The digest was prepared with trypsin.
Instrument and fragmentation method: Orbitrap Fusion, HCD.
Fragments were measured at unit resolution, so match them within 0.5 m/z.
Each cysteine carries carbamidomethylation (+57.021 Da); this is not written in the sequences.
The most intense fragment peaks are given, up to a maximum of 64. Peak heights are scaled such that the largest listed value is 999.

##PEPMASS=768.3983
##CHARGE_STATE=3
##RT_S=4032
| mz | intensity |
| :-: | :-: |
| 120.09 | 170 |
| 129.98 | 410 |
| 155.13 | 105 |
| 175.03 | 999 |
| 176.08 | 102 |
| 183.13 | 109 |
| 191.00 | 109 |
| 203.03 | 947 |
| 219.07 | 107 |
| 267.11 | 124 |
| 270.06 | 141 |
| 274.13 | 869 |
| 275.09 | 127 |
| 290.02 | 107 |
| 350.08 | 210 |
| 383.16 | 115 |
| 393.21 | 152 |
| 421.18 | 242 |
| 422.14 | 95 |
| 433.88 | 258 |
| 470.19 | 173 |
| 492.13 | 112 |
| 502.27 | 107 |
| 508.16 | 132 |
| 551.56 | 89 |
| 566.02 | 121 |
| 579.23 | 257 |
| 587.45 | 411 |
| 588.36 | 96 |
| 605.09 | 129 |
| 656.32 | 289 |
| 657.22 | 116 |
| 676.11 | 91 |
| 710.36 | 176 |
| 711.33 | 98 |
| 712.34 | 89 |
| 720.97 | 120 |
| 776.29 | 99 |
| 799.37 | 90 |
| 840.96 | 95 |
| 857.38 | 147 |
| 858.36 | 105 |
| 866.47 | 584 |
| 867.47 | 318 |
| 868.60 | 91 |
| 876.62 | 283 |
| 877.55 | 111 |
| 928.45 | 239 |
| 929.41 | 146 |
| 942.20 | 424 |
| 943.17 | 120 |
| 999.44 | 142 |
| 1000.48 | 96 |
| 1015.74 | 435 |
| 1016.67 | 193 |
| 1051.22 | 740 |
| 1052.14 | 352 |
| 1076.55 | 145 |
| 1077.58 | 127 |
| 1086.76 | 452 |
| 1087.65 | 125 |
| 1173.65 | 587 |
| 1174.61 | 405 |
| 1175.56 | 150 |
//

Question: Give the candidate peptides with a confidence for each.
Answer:
1) MAAFMALQHEPPLPIWSLDK[+8.0142] - 99%

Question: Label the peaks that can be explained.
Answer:
175.03  a2
203.03  b2
274.13  b3
1051.22  y18^2
1173.65  y10
866.47  y7
1086.76  y19^2
1015.74  y17^2
942.20  y16^2
587.45  y10^2
1174.61  y10 13C
867.47  y7 13C
656.32  y5
876.62  y15^2
433.88  y7^2
421.18  b4
710.36  b13-H2O^2
470.19  y4
120.09  imm F
393.21  a4
1076.55  y9
270.06  y2
566.02  b10^2
657.22  y5 13C
383.16  y3
155.13  y1
422.14  b4 13C
840.96  y14^2

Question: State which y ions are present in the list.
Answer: y1, y2, y3, y4, y5, y7, y9, y10, y14, y15, y16, y17, y18 and y19.

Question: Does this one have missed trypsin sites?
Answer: No, none.

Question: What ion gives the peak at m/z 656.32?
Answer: The signal at m/z 656.32 corresponds to y5, namely the last 5 residues (WSLDK), charge 1+.

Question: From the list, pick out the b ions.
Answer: b2, b3, b4 and b10.